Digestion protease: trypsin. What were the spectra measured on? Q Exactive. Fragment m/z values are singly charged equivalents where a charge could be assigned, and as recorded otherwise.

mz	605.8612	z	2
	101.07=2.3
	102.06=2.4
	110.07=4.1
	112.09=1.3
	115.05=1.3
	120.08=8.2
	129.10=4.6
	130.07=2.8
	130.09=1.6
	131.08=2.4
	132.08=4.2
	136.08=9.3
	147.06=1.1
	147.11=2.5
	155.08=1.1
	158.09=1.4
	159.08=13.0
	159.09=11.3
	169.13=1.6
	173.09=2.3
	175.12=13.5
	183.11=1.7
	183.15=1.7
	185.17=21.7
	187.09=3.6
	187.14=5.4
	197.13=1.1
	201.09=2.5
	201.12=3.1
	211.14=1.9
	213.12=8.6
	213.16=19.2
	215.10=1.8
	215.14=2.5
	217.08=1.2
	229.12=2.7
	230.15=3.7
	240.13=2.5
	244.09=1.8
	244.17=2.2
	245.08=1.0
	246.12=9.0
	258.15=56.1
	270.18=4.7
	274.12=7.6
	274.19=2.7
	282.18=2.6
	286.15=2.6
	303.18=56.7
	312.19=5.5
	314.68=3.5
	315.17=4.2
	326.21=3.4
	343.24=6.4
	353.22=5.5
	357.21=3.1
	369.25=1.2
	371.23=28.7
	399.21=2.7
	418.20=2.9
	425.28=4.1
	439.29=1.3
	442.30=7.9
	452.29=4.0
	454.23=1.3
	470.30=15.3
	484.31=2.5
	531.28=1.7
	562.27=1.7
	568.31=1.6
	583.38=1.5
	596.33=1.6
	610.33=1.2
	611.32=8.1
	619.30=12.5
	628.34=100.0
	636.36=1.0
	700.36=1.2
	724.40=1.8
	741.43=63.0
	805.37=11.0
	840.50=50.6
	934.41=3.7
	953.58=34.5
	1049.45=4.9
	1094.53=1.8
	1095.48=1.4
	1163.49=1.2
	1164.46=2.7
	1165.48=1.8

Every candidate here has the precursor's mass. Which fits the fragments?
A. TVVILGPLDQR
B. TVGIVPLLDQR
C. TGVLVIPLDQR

TGVLVIPLDQR, choice C. Match counts for b and y ions: 8 for A, 11 for B and 14 for C.

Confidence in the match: near certain, 99%
Fragment assignments:
mz,ion
101.07,imm(Q)
112.09,imm(R-NH3)
131.08,a(2)+
158.09,y(1)-NH3+
159.08,b(2)+
175.12,y(1)+
183.15,internal IP-CO
185.17,internal VL-CO
201.12,internal LD-CO
211.14,internal IP
213.16,internal VL
229.12,internal LD
230.15,a(3)+
240.13,b(3)-H2O+
244.09,internal DQ
258.15,b(3)+
270.18,internal GVL
286.15,y(2)-NH3+
303.18,y(2)+
314.68,y(5)++
343.24,a(4)+
353.22,b(4)-H2O+
369.25,internal GVLV
371.23,b(4)+
418.20,y(3)+
442.30,a(5)+
452.29,b(5)-H2O+
454.23,internal PLDQ
470.30,b(5)+
531.28,y(4)+
583.38,b(6)+
610.33,y(5)-H2O+
611.32,y(5)-NH3+
628.34,y(5)+
724.40,y(6)-NH3+
741.43,y(6)+
840.50,y(7)+
953.58,y(8)+